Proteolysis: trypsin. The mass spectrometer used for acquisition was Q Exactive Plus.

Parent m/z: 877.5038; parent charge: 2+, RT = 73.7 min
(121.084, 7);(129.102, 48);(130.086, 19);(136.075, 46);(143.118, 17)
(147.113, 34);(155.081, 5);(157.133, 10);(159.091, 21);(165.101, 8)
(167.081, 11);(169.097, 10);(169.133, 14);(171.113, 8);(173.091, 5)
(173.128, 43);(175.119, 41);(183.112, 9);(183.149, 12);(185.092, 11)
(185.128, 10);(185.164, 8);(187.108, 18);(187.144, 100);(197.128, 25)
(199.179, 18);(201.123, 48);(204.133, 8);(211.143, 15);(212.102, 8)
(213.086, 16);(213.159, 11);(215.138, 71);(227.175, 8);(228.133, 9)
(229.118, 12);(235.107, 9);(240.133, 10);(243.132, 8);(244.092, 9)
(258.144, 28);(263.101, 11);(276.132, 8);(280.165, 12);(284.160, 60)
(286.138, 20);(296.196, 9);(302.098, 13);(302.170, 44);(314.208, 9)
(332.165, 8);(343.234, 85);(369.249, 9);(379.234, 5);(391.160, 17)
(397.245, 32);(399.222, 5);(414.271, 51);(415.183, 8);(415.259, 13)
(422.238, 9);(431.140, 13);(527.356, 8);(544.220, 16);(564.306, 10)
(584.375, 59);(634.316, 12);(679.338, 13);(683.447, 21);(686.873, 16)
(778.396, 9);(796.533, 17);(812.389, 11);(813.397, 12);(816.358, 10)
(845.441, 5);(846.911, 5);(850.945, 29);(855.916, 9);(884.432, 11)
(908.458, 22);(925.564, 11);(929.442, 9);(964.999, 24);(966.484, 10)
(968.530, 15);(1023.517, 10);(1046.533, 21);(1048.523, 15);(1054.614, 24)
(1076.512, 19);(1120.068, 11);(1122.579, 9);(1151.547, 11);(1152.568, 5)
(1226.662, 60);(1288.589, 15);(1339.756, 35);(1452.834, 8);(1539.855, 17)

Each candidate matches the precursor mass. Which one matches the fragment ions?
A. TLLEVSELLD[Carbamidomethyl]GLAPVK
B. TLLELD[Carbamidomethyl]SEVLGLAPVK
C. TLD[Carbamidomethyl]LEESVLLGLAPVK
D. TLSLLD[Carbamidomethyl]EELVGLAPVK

Candidate D. Count of matched b and y ions: 7 for A, 9 for B, 7 for C and 16 for D.

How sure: 0.90
Fragment assignments: 187.144 = a2+ | 343.234 = y3+ | 215.138 = b2+ | 284.160 = b3-H2O+ | 1226.662 = y11+ | 584.375 = y6+ | 414.271 = y4+ | 129.102 = y1-H2O+ | 201.123 = int. LS | 302.170 = b3+ | 173.128 = int. LS-CO | 1339.756 = y12+ | 147.113 = y1+ | 397.245 = b4-H2O+ | 258.144 = int. LD[Carbamidomethyl]-CO | 197.128 = b2-H2O+ | 1054.614 = y10+ | 683.447 = y7+ | 286.138 = int. LD[Carbamidomethyl] | 130.086 = y1-NH3+ | 199.179 = int. LL-CO | 1539.855 = y14+ | 143.118 = int. GL-CO | 796.533 = y8+ | 302.098 = int. D[Carbamidomethyl]E | 431.140 = int. D[Carbamidomethyl]EE | 415.259 = b4+ | 213.159 = int. LV | 925.564 = y9+ | 169.097 = int. AP | 185.128 = int. LA | 157.133 = int. LA-CO | 296.196 = int. LSL-H2O | 183.112 = int. LS-H2O | 314.208 = int. LSL | 1452.834 = y13+ | 185.164 = int. LV-CO | 243.132 = int. EL | 527.356 = y5+ | 415.183 = int. LD[Carbamidomethyl]E | 171.113 = int. GL | 227.175 = int. LL | 399.222 = int. LLD[Carbamidomethyl]